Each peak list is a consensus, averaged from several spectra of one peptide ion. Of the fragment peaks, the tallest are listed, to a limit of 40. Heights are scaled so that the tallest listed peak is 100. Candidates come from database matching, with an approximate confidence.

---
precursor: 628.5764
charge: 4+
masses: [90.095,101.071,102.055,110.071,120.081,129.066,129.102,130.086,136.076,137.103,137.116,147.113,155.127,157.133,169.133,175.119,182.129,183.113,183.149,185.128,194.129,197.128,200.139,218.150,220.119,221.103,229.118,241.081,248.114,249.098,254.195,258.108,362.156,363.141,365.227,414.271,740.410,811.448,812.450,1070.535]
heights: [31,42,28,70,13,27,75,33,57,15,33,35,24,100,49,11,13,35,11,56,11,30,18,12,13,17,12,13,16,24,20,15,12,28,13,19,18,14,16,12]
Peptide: QHNLKTDAPVALYGNDKDVDAVK - 60%
Peak assignments: 129.102 is y1-H2O+, 110.071 is H immonium, 136.076 is Y immonium, 101.071 is a1+, 147.113 is y1+, 130.086 is y1-NH3+, 363.141 is b3-NH3+, 249.098 is b2-NH3+, 248.114 is b2-H2O+, 362.156 is b3-H2O+

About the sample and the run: The analysed material came from Escherichia coli. MS/MS fragmentation: HCD.